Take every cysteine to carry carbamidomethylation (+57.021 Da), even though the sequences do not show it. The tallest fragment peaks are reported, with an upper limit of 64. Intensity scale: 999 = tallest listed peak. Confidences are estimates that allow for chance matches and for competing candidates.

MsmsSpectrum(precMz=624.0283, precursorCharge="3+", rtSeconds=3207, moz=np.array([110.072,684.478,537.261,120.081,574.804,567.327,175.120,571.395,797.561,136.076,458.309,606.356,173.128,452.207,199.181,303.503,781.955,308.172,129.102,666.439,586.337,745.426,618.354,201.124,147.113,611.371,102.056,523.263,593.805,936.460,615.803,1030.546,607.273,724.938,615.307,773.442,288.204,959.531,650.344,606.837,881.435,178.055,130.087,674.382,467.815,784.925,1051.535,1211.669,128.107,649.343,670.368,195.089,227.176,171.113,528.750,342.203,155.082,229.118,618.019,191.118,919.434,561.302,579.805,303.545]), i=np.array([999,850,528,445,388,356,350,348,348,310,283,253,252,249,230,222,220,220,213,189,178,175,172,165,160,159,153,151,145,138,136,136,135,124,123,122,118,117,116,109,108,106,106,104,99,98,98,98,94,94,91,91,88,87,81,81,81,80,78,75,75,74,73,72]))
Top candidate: LGHNNIGTEHILLGLIR (almost certain, 99%)
Modified residues: none
Formula: C83H140N26O23
Monoisotopic mass: 1869.0585 Da
Mass error: +2.5 ppm
Explained intensity: 56%
Bonds covered: 12 of 16
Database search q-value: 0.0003
Observed mass: 1869.063 Da
Residues the ladder does not order: N5-I6, G7-E9, G14-L15
Fragment ions: 175.120 [y1], 288.204 [y2], 458.309 [y4], 571.395 [y5], 684.478 [y6], 797.561 [y7], 467.815 [y8++], 611.371 [y11++], 724.938 [y13++], 781.955 [y14++], 567.327 [y15+++], 586.337 [y16+++], 171.113 [b2], 308.172 [b3], 649.343 [b6], 936.460 [b9], 537.261 [b10++], 593.805 [b11++], 650.344 [b12++], 773.442 [y14-NH3++], 919.434 [b9-NH3], 528.750 [b10-NH3++], 618.019 [prec-H2O+++], 618.354 [prec-NH3+++], 195.089 [int(GH)], 199.181 [int(IL-CO)], 227.176 [int(IL)], 102.056 [imm. E], 110.072 [imm. H]

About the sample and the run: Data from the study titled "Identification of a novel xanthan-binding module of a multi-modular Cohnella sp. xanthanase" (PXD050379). Biological source: Cohnella sp. Sample conditions: strain: 56 VKM B-36720; genome: JAZDQE000000000; material: culture supernatant (secretome); extract: in-gel tryptic digest. Enzyme used for proteolysis: trypsin. Recorded with HCD fragmentation (instrument: Q Exactive HF).